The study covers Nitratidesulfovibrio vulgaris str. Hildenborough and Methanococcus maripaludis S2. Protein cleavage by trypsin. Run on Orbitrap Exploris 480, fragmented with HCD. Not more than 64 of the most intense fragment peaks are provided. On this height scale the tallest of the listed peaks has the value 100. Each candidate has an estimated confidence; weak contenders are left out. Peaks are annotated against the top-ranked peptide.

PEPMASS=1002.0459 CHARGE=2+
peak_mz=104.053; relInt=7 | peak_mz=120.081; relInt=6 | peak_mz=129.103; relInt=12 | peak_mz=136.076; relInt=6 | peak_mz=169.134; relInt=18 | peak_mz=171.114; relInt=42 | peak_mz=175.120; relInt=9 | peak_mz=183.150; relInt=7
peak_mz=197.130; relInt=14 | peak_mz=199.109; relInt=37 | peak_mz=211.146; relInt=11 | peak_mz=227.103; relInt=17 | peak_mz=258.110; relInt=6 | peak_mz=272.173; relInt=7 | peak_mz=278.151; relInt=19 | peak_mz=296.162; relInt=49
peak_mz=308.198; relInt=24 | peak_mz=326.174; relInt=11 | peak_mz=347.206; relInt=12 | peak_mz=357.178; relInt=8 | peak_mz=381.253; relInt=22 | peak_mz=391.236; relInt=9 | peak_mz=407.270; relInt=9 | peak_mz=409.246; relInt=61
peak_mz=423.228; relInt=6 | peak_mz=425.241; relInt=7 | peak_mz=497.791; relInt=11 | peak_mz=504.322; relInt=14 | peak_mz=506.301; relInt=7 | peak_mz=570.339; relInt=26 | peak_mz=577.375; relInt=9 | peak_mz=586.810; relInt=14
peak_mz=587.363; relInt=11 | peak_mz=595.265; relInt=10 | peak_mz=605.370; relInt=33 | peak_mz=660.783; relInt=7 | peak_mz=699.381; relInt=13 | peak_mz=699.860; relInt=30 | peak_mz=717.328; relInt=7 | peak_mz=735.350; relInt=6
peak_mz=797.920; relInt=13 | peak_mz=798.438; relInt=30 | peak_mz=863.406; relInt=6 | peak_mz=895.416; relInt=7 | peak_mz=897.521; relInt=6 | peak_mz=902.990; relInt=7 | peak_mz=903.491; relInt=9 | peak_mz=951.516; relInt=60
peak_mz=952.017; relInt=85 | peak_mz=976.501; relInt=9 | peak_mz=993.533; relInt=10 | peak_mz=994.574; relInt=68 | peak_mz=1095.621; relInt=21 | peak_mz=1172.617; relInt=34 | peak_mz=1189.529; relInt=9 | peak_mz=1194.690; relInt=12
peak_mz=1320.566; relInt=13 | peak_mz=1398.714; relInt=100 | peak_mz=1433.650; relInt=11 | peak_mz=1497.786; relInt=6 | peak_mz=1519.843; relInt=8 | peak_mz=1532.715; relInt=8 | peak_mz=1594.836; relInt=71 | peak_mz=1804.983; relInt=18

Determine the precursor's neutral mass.
First m/z − 1.00728, then × 2: 2002.077 Da.

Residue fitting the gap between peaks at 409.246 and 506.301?
The gap amounts to 97.055; the matching residue is proline (P) at residue mass 97.053.

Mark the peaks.
1398.714,y13+
952.017,y18++ isotope
1594.836,y15+
409.246,b4+
951.516,y18++
296.162,b3+
171.114,a2+
199.109,b2+
1172.617,y11+
605.370,b6+
699.860,y13++
308.198,internal-PPL
381.253,a4+
278.151,b3-H2O+
169.134,internal-PV-CO
1804.983,y17+
227.103,internal-PE
197.130,internal-PV
504.322,internal-PPLPV
586.810,y11++
797.920,y15++
347.206,y3+
587.363,b6-H2O+
326.174,internal-VPE
211.146,internal-PL
993.533,prec-NH3++
577.375,a6+
976.501,y9+
407.270,internal-PLPV
391.236,b4-H2O+
903.491,y17++ isotope
175.120,y1+
506.301,b5+
183.150,internal-PL-CO
104.053,imm. M
902.990,y17++
735.350,y7+
1497.786,y14+
258.110,internal-ADA
863.406,y8+
423.228,internal-PVPE

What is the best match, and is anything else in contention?
TPPLPVPEPVLQAMADATR (prob. 0.99)
Probably co-isolated: MVDDRTGDIDAMLVQEVLGQNADPEVVTPVVEPANIR (4+, m/z 1002.26): y5+ 570.339, y6+ 699.381, y8+ 897.521, y9+ 994.574, y10+ 1095.621, b11+ 1189.529, y11+ 1194.690, b12+ 1320.566, b13+ 1433.650, b14+ 1532.715